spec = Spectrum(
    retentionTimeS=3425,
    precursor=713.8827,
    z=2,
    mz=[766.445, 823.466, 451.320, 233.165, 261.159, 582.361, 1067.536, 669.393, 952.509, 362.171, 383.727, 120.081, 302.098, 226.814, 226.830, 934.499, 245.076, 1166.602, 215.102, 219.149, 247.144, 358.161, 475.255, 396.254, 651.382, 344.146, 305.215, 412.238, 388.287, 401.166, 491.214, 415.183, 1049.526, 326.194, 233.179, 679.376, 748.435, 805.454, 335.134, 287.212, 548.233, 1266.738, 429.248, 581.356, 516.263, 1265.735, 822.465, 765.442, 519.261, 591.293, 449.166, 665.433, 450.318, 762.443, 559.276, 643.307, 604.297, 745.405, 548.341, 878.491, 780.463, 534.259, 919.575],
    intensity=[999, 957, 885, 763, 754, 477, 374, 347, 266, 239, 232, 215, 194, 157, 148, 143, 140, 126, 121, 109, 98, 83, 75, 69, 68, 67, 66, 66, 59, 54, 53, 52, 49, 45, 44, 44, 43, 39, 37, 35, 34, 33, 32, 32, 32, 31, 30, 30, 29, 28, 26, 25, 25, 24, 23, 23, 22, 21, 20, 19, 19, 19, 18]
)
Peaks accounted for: y1 at 451.320, y2 at 582.361, y3 at 669.393, y4 at 766.445, y5 at 823.466, y5^2+ at 412.238, y6 at 952.509, y7 at 1067.536, y8 at 1166.602, b2 at 261.159, b4 at 475.255, b5 at 604.297, y3-H2O at 651.382, y4-H2O at 748.435, y5-H2O at 805.454, y6-H2O at 934.499, y7-H2O at 1049.526, b6-H2O at 643.307, a2 at 233.165, VD internal at 215.102, FV-CO internal at 219.149, DE internal at 245.076, FV internal at 247.144, DEG internal at 302.098, VDE internal at 344.146, FVD internal at 362.171, VDEG internal at 401.166, FVDE internal at 491.214, Imm-F at 120.081, whole tag at 305.215
Candidate: IFVDEGPSMK[+304.2071]
Probability correct: 0.99
Chemical formula: C58[13C]7H104N12[15N]2O19S
Bond coverage: 8 of 9
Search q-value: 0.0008
Order taken from the database: I1-F2

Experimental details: The protease used was trypsin. Instrument used: Orbitrap Fusion Lumos.